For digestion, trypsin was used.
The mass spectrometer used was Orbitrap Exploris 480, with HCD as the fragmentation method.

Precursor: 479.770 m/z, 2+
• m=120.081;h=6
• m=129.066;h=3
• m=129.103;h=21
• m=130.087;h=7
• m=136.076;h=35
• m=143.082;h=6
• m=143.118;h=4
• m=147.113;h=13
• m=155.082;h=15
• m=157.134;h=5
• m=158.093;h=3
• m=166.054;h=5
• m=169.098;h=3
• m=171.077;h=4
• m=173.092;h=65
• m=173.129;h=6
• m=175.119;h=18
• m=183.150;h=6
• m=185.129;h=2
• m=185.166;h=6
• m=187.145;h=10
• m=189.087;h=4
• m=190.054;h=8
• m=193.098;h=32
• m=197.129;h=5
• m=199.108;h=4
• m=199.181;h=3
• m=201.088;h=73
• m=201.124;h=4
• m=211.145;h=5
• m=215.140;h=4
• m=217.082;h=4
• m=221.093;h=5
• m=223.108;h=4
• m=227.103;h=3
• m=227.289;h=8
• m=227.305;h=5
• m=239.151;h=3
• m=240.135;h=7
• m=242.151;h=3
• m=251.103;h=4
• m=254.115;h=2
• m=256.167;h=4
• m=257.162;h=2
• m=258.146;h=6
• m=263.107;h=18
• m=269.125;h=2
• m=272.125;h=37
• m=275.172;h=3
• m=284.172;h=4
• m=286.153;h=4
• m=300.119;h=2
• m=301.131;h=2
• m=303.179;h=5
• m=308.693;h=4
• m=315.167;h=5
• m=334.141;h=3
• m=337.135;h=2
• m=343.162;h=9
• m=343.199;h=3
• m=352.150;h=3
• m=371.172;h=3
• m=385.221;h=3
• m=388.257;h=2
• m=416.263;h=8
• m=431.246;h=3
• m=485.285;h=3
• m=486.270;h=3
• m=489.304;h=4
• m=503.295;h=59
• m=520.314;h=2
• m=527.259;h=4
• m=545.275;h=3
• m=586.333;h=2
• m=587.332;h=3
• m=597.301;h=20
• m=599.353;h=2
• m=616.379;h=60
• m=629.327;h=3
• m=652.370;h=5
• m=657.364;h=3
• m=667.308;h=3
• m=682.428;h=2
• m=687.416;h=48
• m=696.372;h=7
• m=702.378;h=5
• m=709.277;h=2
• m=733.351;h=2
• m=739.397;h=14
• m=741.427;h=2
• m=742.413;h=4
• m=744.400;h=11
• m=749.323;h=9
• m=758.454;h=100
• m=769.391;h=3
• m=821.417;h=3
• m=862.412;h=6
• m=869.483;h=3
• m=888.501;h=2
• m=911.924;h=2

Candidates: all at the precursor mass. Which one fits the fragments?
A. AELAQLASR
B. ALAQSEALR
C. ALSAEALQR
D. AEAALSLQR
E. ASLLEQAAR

D
The b and y ion matches total 3 for A, 3 for B, 5 for C, 11 for D and 1 for E.

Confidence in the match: confident
Interpreted peaks: 758.454 y7 | 201.088 b2 | 173.092 a2 | 616.379 y5 | 503.295 y4 | 687.416 y6 | 272.125 b3 | 175.119 y1 | 343.162 b4 | 416.263 y3 | 173.129 int. LS-CO | 143.082 int. AA | 303.179 y2 | 315.167 a4 | 157.134 int. AL-CO | 201.124 int. LS | 308.693 y5++ | 256.167 int. AAL | 286.153 y2-NH3 | 343.199 int. AALS | 242.151 int. LQ | 485.285 y4-H2O | 158.093 y1-NH3 | 869.483 y8-H2O | 486.270 y4-NH3 | 741.427 y7-NH3 | 254.115 b3-H2O | 599.353 y5-NH3 | 185.129 int. AL